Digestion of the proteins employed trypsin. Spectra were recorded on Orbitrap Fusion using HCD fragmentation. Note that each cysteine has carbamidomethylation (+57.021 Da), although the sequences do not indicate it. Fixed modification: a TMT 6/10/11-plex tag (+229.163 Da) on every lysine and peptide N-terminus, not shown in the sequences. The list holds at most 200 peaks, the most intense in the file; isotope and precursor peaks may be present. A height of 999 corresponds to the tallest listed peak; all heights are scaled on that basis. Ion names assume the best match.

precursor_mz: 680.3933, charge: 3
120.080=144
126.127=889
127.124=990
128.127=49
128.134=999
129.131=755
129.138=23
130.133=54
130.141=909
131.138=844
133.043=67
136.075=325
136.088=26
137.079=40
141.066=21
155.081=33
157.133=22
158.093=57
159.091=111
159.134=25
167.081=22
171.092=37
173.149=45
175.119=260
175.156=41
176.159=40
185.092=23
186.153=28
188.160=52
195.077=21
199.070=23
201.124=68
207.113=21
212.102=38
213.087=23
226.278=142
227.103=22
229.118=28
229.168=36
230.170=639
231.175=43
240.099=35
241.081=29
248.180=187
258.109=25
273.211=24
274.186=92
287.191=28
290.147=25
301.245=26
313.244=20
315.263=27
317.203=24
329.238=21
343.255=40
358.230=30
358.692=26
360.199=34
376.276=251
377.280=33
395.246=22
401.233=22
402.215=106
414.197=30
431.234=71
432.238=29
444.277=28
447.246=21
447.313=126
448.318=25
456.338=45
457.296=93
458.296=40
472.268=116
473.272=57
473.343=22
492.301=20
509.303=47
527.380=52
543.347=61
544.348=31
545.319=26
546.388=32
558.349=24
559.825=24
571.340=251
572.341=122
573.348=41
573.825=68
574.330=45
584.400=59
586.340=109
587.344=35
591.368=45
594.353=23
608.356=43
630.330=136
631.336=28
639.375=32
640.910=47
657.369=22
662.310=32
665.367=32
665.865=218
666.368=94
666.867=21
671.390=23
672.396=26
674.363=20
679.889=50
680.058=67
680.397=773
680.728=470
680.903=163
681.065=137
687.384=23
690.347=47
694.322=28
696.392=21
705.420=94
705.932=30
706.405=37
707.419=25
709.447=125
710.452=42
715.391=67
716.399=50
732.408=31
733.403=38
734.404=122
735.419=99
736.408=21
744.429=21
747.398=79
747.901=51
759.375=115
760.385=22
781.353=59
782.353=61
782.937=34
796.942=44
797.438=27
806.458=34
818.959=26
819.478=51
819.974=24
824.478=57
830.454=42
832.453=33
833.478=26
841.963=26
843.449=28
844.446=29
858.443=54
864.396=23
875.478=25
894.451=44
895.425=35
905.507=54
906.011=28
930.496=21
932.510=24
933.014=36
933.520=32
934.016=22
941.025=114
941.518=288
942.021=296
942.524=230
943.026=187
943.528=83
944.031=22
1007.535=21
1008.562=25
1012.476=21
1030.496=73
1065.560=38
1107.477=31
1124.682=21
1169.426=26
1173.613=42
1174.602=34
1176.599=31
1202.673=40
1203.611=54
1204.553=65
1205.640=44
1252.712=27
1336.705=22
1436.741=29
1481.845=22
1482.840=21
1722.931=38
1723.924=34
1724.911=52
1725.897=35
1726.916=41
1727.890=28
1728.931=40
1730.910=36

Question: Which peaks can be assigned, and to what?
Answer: 376.28 [y1 +K], 447.31 [y2 +A], 546.39 [y3 +V], 709.45 [y4 +Y], 824.48 [y5 +D], 591.37 [y6^2 +K], 640.91 [y7^2 +V], 705.42 [y8^2 +E], 819.48 [y10^2 +LD], 287.19 [b1 +G], 402.22 [b2 +D], 630.33 [b4 +LD], 759.38 [b5 +E], 858.44 [b6 +V], 608.36 [b7^2 +K], 665.87 [b8^2 +D], 747.40 [b9^2 +Y], 796.94 [b10^2 +V], 832.45 [b11^2 +A], 806.46 [y5-H2O], 680.40 [prec^3], 735.42 [VKDY internal], 136.08 [imm Y], 230.17 [tag ion], 126.13 [reporter ion], 127.12 [reporter ion], 128.13 [reporter ion], 128.13 [reporter ion], 129.13 [reporter ion], 129.14 [reporter ion], 130.13 [reporter ion], 130.14 [reporter ion], 131.14 [reporter ion], 137.08 [imm Y isotope], 231.18 [tag ion isotope], 377.28 [y1 isotope], 448.32 [y2 isotope], 631.34 [b4 isotope], 666.37 [b8^2 isotope], 666.87 [b8^2 2nd isotope], 680.73 [prec^3 isotope], 681.07 [prec^3 2nd isotope], 710.45 [y4 isotope], 747.90 [b9^2 isotope], 760.39 [b5 isotope], 797.44 [b10^2 isotope], 819.97 [y10^2 isotope]

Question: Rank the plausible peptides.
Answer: GDLDEVKDYVAK (prob. 99%)